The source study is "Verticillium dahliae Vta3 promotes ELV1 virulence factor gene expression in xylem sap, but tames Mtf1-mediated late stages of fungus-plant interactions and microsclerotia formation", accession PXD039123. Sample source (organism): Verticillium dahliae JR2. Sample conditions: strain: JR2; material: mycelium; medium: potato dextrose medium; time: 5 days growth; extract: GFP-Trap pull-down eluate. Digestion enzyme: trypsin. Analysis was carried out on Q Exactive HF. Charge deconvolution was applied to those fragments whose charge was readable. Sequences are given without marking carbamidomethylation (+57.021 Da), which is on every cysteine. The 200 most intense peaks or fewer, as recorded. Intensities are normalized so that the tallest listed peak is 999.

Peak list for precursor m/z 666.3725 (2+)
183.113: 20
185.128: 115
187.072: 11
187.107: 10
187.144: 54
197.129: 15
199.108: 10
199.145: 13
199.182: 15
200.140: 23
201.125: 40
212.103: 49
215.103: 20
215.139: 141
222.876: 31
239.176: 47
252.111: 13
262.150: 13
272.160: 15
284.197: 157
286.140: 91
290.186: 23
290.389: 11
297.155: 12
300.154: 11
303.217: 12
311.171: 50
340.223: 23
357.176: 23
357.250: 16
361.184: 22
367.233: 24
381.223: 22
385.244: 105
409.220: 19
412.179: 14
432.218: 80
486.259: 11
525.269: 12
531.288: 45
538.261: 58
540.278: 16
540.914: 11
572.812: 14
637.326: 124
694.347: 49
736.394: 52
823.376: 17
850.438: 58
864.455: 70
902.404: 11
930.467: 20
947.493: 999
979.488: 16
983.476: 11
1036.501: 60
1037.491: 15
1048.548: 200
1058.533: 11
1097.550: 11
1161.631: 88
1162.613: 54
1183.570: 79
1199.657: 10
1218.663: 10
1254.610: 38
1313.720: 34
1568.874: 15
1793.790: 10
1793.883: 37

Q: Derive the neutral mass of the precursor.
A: 1330.730 Da, which is the difference m/z − 1.00728 multiplied by 2.

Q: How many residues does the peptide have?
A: Residues: 12.

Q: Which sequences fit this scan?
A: AVLTPNVVEFSR (99%)

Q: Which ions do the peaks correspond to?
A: 187.144: int LT-CO, 197.129: int LT-H2O, 199.108: int TP, 199.145: int VV, 212.103: int PN, 215.139: int LT, 262.150: y2, 284.197: b3, 311.171: int PNV, 357.250: a4, 367.233: b4-H2O, 385.244: b4, 409.220: y3, 538.261: y4, 572.812: y10-NH3^2+, 637.326: y5, 736.394: y6, 850.438: y7, 930.467: y8-NH3, 947.493: y8, 1048.548: y9, 1161.631: y10

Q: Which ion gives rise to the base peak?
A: Ion: y8. m/z: 947.493. Corresponds to the last 8 residues (PNVVEFSR), charge 1+.

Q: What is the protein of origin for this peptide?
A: ATP-dependent (S)-NAD(P)H-hydrate dehydratase (BJF96_g10130, A0A2J8D5C3), residues 179 to 190.

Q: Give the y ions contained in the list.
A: y2, y3, y4, y5, y6, y7, y8, y9 and y10.